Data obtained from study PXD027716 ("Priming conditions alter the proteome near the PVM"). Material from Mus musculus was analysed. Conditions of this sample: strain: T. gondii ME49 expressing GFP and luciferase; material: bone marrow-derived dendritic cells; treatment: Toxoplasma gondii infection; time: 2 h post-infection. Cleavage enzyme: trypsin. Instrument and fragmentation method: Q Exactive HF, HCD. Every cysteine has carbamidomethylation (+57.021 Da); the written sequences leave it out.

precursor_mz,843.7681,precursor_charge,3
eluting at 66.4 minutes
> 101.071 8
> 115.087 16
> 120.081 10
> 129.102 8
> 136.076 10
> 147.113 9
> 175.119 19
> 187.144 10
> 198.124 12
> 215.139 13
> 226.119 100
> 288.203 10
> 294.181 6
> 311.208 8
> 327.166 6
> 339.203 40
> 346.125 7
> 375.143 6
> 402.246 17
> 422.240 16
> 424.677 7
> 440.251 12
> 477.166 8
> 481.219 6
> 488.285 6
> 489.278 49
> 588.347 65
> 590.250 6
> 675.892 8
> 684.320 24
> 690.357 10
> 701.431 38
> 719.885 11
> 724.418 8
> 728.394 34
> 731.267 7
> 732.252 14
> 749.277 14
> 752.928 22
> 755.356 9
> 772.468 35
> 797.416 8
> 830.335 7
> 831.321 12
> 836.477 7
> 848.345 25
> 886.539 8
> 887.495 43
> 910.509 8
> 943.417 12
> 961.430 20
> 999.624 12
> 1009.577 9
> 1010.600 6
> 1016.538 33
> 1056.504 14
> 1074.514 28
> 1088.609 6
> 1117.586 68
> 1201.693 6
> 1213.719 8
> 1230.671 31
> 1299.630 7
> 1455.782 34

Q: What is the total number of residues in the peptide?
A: 23 residues.

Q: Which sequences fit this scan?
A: QSGVDDM[Oxidation]VLLPQITEDAIVSNLR
ID confidence: very strong, 99%

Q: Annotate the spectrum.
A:
a1+ 101.07
y1+ 175.12
int. IT-CO 187.14
int. PQ-CO 198.12
int. IT 215.14
int. PQ 226.12
y2+ 288.20
int. LPQ 339.20
int. TED 346.13
y3+ 402.25
int. PQIT 440.25
int. VDDM[Oxidation] 477.17
y4+ 489.28
y5+ 588.35
int. PQITED 684.32
y6+ 701.43
y13-NH3++ 719.89
y13++ 728.39
b7-H2O+ 731.27
b7-NH3+ 732.25
b7+ 749.28
y7+ 772.47
b8-H2O+ 830.34
b8-NH3+ 831.32
b8+ 848.35
y8+ 887.50
b9-H2O+ 943.42
b9+ 961.43
y9+ 1016.54
b10-H2O+ 1056.50
b10+ 1074.51
y10+ 1117.59
y11+ 1230.67
b12+ 1299.63
y13+ 1455.78